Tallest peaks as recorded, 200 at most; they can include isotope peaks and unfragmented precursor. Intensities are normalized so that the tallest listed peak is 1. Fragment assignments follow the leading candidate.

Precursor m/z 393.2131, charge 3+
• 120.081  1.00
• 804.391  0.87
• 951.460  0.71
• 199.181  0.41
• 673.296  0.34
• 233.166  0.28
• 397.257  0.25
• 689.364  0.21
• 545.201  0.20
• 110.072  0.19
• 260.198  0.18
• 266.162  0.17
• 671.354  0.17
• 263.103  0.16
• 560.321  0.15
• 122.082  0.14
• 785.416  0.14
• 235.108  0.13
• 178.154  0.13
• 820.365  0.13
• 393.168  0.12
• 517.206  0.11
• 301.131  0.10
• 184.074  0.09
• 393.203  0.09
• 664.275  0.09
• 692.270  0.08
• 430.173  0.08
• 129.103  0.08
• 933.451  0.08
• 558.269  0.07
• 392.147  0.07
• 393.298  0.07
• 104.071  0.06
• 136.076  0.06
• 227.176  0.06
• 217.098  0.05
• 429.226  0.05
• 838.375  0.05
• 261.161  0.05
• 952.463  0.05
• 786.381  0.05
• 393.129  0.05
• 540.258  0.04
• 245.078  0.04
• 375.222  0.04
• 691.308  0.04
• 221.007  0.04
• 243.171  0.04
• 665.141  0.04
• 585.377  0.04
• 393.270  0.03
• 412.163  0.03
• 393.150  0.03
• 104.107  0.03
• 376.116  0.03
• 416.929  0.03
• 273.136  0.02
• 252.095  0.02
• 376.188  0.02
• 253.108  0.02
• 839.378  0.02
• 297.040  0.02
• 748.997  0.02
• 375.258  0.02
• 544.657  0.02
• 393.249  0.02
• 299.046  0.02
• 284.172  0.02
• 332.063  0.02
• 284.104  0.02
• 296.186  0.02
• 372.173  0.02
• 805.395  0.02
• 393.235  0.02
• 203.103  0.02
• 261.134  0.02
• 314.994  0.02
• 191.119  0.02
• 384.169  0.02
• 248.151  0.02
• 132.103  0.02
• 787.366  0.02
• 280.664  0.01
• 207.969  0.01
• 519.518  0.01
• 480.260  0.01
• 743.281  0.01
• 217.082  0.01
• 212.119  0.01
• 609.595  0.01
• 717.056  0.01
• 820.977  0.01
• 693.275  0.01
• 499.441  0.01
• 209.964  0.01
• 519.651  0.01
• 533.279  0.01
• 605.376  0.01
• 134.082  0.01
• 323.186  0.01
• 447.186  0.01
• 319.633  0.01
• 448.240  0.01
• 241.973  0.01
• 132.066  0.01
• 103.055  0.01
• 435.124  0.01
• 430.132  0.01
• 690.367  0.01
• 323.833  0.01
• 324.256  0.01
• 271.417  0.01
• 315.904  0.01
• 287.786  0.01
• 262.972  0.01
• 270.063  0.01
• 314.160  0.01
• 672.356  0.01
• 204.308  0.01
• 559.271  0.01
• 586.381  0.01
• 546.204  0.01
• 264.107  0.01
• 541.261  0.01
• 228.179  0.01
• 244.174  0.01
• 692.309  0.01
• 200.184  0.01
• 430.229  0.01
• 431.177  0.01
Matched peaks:
- y_1, 132.103
- y_2, 260.198
- y_3, 397.257
- y_4, 560.321
- y_4^2, 280.664
- y_5, 689.364
- y_6, 804.391
- y_7, 951.460
- b_2, 227.176
- y_2-NH3, 243.171
- y_5-H2O, 671.354
- y_6-H2O, 786.381
- y_6-NH3, 787.366
- y_7-H2O, 933.451
- a_2, 199.181
- internal-DE-CO, 217.082
- internal-LF-CO, 233.166
- internal-FD-CO, 235.108
- internal-DE, 245.078
- internal-LF, 261.161
- internal-FD, 263.103
- internal-HK, 266.162
- internal-YH-CO, 273.136
- internal-YH, 301.131
- internal-LFD, 376.188
- internal-FDE, 392.147
- internal-EYH-H2O, 412.163
- internal-YHK, 429.226
- internal-EYH, 430.173
- internal-DEYH, 545.201
- internal-EYHK, 558.269
- imm H, 110.072
- imm F, 120.081
- imm Y, 136.076
- a_2 13C, 200.184
- b_2 13C, 228.179
- y_2-NH3 13C, 244.174
- internal-FD 13C, 264.107
- internal-FDE 13C, 393.150
- internal-YHK 13C, 430.229
- internal-EYH 13C, 431.177
- internal-DEYH 13C, 546.204
- internal-EYHK 13C, 559.271
- y_5-H2O 13C, 672.356
- y_5 13C, 690.367
- y_6 13C, 805.395
- y_7 13C, 952.463
Best match: LLFDEYHKL, almost certain
Calculated mass: 1176.6179 Da
Mass error: -0.4 ppm
Intensity explained: 68%
Cleavages seen: 7 of 8
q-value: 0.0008
Protein match: Maternal embryonic leucine zipper kinase (MELK, Q14680)
Position in protein: 138-146
Order not fixed by the main ion series: none

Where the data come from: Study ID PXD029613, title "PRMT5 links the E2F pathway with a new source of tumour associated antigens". Species sampled: Homo sapiens. Experimental condition: strain: HCT116; material: colon cancer cells. No protease was added before measurement. MS/MS acquired on Orbitrap Fusion Lumos.